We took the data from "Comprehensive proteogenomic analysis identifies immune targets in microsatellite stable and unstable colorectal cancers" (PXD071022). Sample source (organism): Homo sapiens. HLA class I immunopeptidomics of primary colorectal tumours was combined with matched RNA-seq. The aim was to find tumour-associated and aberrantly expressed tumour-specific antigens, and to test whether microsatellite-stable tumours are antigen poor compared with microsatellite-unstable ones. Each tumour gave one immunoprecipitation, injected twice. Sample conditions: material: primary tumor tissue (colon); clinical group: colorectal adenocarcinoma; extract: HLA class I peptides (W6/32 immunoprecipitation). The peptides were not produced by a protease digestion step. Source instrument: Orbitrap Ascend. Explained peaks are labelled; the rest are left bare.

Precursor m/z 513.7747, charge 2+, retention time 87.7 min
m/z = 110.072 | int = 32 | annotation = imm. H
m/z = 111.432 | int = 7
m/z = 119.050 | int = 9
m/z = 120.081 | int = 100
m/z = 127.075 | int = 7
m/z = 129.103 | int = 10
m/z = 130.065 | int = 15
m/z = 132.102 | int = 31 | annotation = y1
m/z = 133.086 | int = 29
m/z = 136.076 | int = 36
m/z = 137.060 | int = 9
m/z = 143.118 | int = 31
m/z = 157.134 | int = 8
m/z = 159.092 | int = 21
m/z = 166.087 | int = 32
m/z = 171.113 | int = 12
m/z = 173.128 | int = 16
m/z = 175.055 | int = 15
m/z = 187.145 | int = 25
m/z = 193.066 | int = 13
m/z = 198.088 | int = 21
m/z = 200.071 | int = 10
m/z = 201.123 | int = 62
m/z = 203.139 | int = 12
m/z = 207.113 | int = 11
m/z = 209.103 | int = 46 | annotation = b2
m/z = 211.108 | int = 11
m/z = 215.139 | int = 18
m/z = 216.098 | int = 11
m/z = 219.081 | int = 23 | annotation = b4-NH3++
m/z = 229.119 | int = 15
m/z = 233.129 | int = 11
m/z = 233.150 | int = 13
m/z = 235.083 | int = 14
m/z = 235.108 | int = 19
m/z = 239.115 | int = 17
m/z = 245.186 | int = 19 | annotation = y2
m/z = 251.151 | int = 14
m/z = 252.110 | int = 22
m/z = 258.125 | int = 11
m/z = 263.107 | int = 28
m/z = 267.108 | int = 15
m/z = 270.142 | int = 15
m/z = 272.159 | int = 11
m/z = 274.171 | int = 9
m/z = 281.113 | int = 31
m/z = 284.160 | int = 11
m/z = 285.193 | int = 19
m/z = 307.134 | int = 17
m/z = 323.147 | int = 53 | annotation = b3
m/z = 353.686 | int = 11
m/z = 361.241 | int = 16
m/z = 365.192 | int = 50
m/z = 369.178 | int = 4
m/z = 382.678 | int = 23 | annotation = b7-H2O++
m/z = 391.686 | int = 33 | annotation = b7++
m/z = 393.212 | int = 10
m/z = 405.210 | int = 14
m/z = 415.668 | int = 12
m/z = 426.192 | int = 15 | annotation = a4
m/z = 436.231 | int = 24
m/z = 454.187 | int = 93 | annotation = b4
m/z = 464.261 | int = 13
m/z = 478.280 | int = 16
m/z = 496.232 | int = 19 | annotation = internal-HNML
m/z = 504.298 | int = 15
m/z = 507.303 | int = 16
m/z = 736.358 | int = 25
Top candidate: AHNMLNTLI
Estimated confidence: good
Not ruled out: nothing close
Modifications: none
Molecular formula: C44H75N13O13S
Monoisotopic mass: 1025.5328 Da
Precursor error: +2.0 ppm
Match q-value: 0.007
Protein match: Methionine synthase (MTR, Q99707)
Location: 1013-1021
Measured neutral mass: 1025.535 Da
Stretches of unproven order: A1-H2, L5-T7